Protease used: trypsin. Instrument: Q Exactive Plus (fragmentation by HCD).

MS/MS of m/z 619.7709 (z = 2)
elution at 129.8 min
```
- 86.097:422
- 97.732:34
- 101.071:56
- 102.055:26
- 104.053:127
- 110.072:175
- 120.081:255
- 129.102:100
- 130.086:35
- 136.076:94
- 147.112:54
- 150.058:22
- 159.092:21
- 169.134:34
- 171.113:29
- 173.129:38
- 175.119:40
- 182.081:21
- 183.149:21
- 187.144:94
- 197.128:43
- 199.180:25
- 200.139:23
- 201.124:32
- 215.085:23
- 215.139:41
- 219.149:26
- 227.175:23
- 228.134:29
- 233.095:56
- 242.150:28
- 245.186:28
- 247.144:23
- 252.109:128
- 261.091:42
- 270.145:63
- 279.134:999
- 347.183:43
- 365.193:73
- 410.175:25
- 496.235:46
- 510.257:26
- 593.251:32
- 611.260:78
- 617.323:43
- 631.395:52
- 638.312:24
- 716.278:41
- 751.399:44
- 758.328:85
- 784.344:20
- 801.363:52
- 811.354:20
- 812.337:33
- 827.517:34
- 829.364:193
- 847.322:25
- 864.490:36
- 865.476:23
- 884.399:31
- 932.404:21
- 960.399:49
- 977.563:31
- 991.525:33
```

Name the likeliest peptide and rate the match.
HNIMDFAMPY
Estimated confidence: 99%

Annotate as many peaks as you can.
182.081	y1
279.134	y2
410.175	y3
252.109	b2
365.193	b3
496.235	b4
611.260	b5
758.328	b6
829.364	b7
960.399	b8
347.183	b3-18
593.251	b5-18
811.354	b7-18
812.337	b7-17
200.139	int(NI-28)
228.134	int(NI)
86.097	L/I immonium
104.053	M immonium
110.072	H immonium
120.081	F immonium
136.076	Y immonium

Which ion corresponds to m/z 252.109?
The ion observed at m/z 252.109 is b2. It represents the first 2 residues (HN), charge 1+.

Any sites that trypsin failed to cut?
Zero missed sites.

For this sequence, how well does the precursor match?
From the calculated m/z, 619.7703, an error of +1.0 ppm follows.

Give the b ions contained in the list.
b2, b3, b4, b5, b6, b7 and b8.